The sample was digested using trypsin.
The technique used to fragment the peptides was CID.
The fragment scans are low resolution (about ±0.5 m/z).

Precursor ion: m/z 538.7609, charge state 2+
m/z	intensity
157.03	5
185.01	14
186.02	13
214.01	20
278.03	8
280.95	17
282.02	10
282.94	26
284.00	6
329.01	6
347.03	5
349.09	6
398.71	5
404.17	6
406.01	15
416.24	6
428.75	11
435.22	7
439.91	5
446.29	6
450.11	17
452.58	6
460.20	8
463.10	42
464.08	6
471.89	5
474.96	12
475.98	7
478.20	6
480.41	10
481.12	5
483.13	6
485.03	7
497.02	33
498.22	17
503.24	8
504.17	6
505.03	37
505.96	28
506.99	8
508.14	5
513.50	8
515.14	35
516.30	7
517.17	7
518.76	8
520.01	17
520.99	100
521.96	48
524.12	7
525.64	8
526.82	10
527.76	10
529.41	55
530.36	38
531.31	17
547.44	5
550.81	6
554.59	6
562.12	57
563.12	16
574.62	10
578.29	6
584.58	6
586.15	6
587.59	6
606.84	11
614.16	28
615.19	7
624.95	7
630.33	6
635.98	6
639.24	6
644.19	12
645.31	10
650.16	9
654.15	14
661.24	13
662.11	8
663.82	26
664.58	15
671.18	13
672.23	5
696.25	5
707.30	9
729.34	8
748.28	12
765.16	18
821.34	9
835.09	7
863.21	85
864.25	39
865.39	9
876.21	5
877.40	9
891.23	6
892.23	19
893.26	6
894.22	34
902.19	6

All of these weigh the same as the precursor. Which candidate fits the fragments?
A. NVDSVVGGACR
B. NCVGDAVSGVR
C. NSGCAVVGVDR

Option A: NVDSVVGGACR. Matches (b and y ions) = 16 for A, 2 for B and 3 for C.

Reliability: secure, 99%
Assigned peaks: 157.03 y1-H2O | 214.01 b2 | 278.03 y2 | 329.01 b3 | 349.09 y3 | 406.01 y4 | 463.10 y5 | 464.08 y5 13C | 515.14 b5 | 516.30 b5 13C | 529.41 p-H2O++ | 562.12 y6 | 563.12 y6 13C | 614.16 b6 | 615.19 b6 13C | 644.19 y7-NH3 | 654.15 b7-NH3 | 661.24 y7 | 671.18 b7 | 672.23 b7 13C | 748.28 y8 | 863.21 y9 | 864.25 y9 13C | 902.19 b10